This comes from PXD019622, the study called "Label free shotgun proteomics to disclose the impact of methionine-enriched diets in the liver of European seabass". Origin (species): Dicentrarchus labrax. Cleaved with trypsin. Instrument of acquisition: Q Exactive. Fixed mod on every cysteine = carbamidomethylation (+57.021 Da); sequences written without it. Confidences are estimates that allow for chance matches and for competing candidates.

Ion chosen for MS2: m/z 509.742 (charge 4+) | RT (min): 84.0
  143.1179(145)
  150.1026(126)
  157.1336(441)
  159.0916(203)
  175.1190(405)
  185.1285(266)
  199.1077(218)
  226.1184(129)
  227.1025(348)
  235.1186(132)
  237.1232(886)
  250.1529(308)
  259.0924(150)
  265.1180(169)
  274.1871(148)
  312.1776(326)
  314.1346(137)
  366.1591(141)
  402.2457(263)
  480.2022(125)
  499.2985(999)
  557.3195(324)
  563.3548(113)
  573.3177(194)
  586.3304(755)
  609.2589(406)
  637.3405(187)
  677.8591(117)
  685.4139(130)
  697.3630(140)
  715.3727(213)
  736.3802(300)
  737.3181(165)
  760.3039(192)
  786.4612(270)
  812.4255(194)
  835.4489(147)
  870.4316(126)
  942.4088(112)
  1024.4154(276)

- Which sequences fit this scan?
  TYFSHWSDLSPESPQVR
Confidence: confident

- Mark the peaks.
  * 175.1190 = y1
* 274.1871 = y2
* 402.2457 = y3
* 499.2985 = y4
* 250.1529 = y4^2+
* 586.3304 = y5
* 715.3727 = y6
* 812.4255 = y7
* 265.1180 = b2
* 1024.4154 = b8
* 697.3630 = y6-18
* 237.1232 = a2
* 199.1077 = PE-28 internal
* 226.1184 = PQ internal
* 227.1025 = PE internal
* 314.1346 = SPE internal
* 159.0916 = imm(W)

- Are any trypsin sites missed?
  None were missed.

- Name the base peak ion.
  m/z 499.2985 is y4: the last 4 residues (PQVR), charge 1+.

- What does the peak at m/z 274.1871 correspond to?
  That's y2 at m/z 274.1871, in other words the last 2 residues (VR), charge 1+.

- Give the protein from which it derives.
  Globin domain-containing protein (LOC127357144, A0A8P4KR17), residues 56 to 72.